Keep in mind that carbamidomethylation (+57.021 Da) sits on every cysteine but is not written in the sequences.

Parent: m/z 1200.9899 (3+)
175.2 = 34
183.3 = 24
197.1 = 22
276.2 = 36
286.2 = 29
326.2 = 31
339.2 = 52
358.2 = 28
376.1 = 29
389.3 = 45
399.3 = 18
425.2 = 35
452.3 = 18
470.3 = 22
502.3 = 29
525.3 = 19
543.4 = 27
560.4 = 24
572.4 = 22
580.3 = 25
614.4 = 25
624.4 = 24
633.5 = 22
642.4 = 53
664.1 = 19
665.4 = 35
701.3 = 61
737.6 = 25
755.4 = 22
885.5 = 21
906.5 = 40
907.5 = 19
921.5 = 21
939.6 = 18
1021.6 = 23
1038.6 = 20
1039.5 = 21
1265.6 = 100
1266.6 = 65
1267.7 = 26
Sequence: TALLSGVLTTVPVEVM(+15.99)EPLQLQPFDQIYLLTR, probability 90%
Mods: oxidation on M16 | Calculated mass: 3599.9525 Da | Precursor mass error: -1.3 ppm | Backbone bonds with an ion: 13 of 31 | Residues whose order the peaks leave open: T1-L3, S5-G6, T9-Q22, P23-F24, Q26-I27
Assignments: y_1 (175.2), y_2 (276.2), y_3 (389.3), y_4 (502.3), y_5 (665.4), y_7 (906.5), y_8 (1021.6), y_10 (1265.6), y_10++ (633.5), b_3 (286.2), b_4 (399.3), b_6 (543.4), b_7 (642.4), b_8 (755.4), b_6-H2O (525.3), b_7-H2O (624.4), b_8-H2O (737.6), b_10-H2O (939.6), b_11-H2O (1038.6), a_7 (614.4), y_7 13C (907.5), y_10 13C (1266.6)

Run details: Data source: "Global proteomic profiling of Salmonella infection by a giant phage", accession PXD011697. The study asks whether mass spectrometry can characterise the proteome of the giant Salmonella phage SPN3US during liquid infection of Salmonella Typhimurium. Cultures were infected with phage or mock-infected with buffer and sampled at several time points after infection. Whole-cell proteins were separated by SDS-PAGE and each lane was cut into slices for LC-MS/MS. Experimental condition: organism: Salmonella enterica serovar Typhimurium; material: cells; medium: M9CA medium with glucose. Digest: trypsin. Instrument for these spectra: Orbitrap Fusion Lumos. Fragment m/z values are accurate only to about 0.5.